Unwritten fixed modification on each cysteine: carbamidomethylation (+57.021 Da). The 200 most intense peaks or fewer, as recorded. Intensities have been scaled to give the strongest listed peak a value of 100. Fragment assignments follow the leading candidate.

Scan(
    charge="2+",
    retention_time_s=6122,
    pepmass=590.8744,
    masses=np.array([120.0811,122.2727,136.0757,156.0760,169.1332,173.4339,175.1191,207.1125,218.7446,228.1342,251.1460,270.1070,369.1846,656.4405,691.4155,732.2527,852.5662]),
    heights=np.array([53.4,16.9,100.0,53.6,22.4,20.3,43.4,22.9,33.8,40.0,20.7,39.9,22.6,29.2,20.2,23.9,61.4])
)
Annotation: y1 at 175.1191, b2 at 228.1342, y6 at 656.4405, y8 at 852.5662
First choice: VQTPVLGLVVR
Confidence: probable, 90%
Chemical formula: C54H97N15O14
Calculated monoisotopic mass: 1179.7339 Da
Protein match: DNA topoisomerase 3 (topB, B4EXS9)
Organism: Proteus mirabilis
Measured neutral mass: 1179.734 Da
Residues whose order the peaks leave open: V1-Q2, P4-V5, L6-V10

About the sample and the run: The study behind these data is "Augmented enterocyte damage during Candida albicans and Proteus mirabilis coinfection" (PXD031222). Species in the dataset: Candida albicans and Proteus mirabilis HI4320. Sample conditions: strain: HI4320; medium: KBM cell culture medium; treatment: none (unconditioned medium); time: 5 h. Enzyme used for proteolysis: trypsin. The mass spectrometer used for acquisition was Q Exactive HF.